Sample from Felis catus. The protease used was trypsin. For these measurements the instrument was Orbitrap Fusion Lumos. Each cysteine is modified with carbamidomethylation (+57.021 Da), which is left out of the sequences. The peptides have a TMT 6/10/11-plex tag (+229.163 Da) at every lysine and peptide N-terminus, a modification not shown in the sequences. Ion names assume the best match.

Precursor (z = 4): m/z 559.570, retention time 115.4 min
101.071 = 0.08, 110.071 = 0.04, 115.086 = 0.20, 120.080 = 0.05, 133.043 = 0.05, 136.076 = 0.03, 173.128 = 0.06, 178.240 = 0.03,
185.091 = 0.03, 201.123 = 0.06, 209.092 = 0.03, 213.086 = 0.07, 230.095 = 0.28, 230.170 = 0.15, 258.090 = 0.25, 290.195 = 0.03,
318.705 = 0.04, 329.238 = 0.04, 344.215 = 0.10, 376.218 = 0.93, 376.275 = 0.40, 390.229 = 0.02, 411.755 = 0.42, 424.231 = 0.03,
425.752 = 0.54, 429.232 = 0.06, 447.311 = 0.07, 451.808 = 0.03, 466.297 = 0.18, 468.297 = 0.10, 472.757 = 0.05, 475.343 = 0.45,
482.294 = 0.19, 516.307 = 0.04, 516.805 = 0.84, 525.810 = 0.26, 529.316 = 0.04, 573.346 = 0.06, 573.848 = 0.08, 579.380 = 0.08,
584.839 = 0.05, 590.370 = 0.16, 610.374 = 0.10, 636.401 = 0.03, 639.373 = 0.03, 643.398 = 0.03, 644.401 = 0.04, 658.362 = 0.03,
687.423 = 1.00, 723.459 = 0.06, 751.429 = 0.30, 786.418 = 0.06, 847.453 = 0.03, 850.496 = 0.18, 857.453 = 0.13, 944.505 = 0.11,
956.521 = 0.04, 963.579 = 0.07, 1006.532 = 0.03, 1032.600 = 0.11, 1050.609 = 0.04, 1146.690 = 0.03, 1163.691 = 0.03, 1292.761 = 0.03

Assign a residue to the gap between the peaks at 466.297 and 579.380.
That is a gap of 113.083, so it matches leucine or isoleucine (L/I) (residue mass 113.084).

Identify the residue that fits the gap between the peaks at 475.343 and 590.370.
The interval measures 115.027 and matches aspartate (D), residue mass 115.027.

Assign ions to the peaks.
- 376.28: y1
- 475.34: y2
- 590.37: y3
- 687.42: y4
- 344.22: y4++
- 847.45: y5
- 424.23: y5++
- 944.51: y6
- 472.76: y6++
- 329.24: b1
- 466.30: b2
- 579.38: b3
- 290.20: b3++
- 636.40: b4
- 318.71: b4++
- 751.43: b5
- 376.22: b5++
- 850.50: b6
- 425.75: b6++
- 963.58: b7
- 482.29: b7++
- 1050.61: b8
- 525.81: b8++
- 1163.69: b9
- 573.35: y3-NH3
- 1032.60: b8-H2O
- 516.81: b8-H2O++
- 173.13: IS-CO internal
- 185.09: PD-CO internal
- 201.12: IS internal
- 213.09: PD internal
- 230.10: PC-CO internal
- 258.09: PC internal
- 101.07: immonium Q
- 110.07: immonium H
- 133.04: immonium C(cam)
- 230.17: intact tag

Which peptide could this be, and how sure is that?
- VHLGDVISIQPCPDVK 0.99

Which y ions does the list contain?
y1, y2, y3, y4, y5 and y6.

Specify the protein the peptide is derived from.
Transitional endoplasmic reticulum ATPase (VCP, A0ABI7XMA1), residues 94 to 109.

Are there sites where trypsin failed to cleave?
Zero.